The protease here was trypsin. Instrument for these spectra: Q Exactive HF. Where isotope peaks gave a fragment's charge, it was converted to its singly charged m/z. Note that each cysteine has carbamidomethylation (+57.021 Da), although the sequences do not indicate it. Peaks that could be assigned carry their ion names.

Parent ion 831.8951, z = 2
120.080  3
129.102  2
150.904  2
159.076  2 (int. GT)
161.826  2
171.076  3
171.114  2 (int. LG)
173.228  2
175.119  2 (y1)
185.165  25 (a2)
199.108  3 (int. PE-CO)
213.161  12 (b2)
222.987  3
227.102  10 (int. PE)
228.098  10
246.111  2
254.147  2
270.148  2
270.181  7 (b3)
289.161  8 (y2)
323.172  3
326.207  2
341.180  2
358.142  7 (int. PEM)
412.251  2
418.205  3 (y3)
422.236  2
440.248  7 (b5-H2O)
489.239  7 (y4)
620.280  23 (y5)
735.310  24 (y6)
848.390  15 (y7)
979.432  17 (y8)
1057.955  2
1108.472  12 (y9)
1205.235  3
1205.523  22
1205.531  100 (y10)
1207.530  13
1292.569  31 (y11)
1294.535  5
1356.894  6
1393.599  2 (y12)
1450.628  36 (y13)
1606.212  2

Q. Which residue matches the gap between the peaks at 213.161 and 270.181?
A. The residue matching the gap of 57.020 is glycine (G), residue mass 57.021.

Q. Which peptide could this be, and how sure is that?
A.
- VLGTSPEMIDMAENR | firm